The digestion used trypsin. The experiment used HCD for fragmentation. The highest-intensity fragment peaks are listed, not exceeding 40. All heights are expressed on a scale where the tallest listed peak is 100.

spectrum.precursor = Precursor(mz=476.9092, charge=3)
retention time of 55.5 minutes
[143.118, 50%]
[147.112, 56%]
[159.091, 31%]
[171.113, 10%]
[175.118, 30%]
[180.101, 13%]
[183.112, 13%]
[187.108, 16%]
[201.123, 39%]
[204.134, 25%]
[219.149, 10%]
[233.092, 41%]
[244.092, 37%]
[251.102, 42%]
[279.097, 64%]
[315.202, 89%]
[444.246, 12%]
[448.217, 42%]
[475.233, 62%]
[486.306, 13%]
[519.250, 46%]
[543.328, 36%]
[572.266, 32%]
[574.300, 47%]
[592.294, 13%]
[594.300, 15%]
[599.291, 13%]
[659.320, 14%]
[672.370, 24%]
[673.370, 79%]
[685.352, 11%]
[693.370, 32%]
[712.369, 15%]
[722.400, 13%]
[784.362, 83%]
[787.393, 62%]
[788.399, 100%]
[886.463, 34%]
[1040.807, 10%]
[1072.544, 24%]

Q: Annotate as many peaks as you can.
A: 147.112 [y1+] | 159.091 [imm(W)] | 201.123 [a2+] | 486.306 [y4+] | 543.328 [y5+] | 592.294 [y10-NH3++] | 672.370 [y6+] | 787.393 [y7+] | 886.463 [y8+] | 1072.544 [y9+]

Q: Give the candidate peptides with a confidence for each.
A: IDQWVDEGPNKK
Posterior probability: 0.99
Likely interfering peptide: YDVVC[+57.0215]PAK, 2+, precursor 476.23. Ions: 279.097 [b2+] | 315.202 [y3+] | 475.233 [y4+] | 574.300 [y5+] | 673.370 [y6+] | 788.399 [y7+]